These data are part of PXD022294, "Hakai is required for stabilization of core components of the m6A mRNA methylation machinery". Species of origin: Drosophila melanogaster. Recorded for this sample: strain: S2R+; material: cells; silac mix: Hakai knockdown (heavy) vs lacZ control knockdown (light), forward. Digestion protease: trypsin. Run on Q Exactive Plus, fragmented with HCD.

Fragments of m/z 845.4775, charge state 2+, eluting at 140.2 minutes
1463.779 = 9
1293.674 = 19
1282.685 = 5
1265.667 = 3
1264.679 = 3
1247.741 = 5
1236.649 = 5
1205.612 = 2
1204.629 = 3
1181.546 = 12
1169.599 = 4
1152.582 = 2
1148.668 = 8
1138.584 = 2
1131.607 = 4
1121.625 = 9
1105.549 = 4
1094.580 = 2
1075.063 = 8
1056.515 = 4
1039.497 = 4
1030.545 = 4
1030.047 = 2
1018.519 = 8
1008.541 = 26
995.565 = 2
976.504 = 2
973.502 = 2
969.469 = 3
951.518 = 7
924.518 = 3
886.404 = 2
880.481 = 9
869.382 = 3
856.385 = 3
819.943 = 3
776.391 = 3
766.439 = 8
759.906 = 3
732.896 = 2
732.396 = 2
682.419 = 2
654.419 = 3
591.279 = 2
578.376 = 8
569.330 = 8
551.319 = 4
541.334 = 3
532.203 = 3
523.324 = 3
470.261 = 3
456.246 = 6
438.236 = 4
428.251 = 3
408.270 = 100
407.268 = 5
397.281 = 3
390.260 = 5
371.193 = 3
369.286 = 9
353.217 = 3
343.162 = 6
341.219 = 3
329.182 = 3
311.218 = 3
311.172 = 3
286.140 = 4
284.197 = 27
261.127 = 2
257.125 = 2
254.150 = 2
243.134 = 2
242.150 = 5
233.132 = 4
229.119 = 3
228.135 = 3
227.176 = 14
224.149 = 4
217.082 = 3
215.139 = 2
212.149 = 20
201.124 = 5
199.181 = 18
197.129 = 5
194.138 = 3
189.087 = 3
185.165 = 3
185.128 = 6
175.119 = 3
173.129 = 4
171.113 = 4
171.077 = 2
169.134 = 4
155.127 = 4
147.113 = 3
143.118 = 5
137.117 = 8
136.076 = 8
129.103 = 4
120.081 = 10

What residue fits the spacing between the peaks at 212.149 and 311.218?
The interval measures 99.069 and matches valine (V), residue mass 99.068.

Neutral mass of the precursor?
From (m/z − 1.00728) × 2 we get 1688.940 Da.

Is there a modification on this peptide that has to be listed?
Yes, the peptide is modified: a heavy SILAC label on K18.

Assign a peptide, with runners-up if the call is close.
ILGLGDLGANGMGIPVGK(+8.01)
Assignment confidence: 0.99

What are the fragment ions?
137.117 y1-H2O
143.118 int(LG-CO)
155.127 y1
169.134 int(PV-CO)
171.113 int(LG)
194.138 y2-H2O
197.129 int(PV)
199.181 a2
201.124 int(DL-CO)
212.149 y2
227.176 b2
228.135 int(GLG)
229.119 int(DL)
242.150 int(LGA)
254.150 int(PVG)
284.197 b3
286.140 int(LGD)
311.218 y3
341.219 int(LGLG)
343.162 int(GLGD)
369.286 a4
390.260 y4-H2O
397.281 b4
408.270 y4
541.334 a6
551.319 b6-H2O
569.330 b6
578.376 y6
654.419 a7
682.419 b7
732.396 y16++
732.896 y16++ M+1
766.439 y8
880.481 y9
924.518 b10
951.518 y10
1008.541 y11
1121.625 y12
1152.582 b13-NH3
1169.599 b13
1236.649 y13
1264.679 b14-H2O
1265.667 b14-NH3
1282.685 b14
1293.674 y14
1463.779 y16

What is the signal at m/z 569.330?
It is b6 at m/z 569.330: the first 6 residues (ILGLGD), charge 1+.

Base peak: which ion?
The peak at m/z 408.270 belongs to y4, i.e. the last 4 residues (PVGK), charge 1+.

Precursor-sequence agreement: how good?
Calc. m/z 845.4760, error +1.8 ppm.